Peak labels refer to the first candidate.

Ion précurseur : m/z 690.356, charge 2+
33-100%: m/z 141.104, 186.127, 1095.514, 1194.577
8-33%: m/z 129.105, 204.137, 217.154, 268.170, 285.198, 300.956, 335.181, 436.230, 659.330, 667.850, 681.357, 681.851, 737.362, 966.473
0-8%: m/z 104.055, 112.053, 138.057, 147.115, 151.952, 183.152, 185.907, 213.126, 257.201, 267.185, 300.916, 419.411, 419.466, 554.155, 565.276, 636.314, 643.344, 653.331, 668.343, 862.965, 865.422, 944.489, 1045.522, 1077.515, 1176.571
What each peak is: 147.115 (y1+ +K), 204.137 (y2+ +G), 335.181 (y3+ +M), 436.230 (y4+ +T), 565.276 (y5+ +E), 636.314 (y6+ +A), 737.362 (y7+ +T), 865.422 (y8+ +Q), 966.473 (y9+ +T), 1095.514 (y10+ +E), 1194.577 (y11+ +V), 186.127 (b1+ +[Carbamidomethyl]-K), 285.198 (b2+ +V), 643.344 (b5+ +ETQ), 944.489 (b8+ +TAE), 1045.522 (b9+ +T), 1176.571 (b10+ +M), 129.105 (y1-H2O+), 1077.515 (y10-H2O+), 267.185 (b2-H2O+), 268.170 (b2-NH3+), 257.201 (a2+), 681.357 (prec-H2O++), 681.851 (prec-NH3++), 104.055 (Imm-M)
Suggested sequence: [Carbamidomethyl]-KVETQTAETMGK
How sure: leaning, 80%
Competing matches: K[Carbamidomethyl]VETQTAETMGK (doubtful, 10%)
The peaks do not settle the modification site.
Protein: Nucleoid-associated protein BTBSAS_60042 (yaaK, A0A1D2KFA5) | Position in protein: 84-95

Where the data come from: Digest: trypsin. Acquired on Q Exactive HF-X with HCD.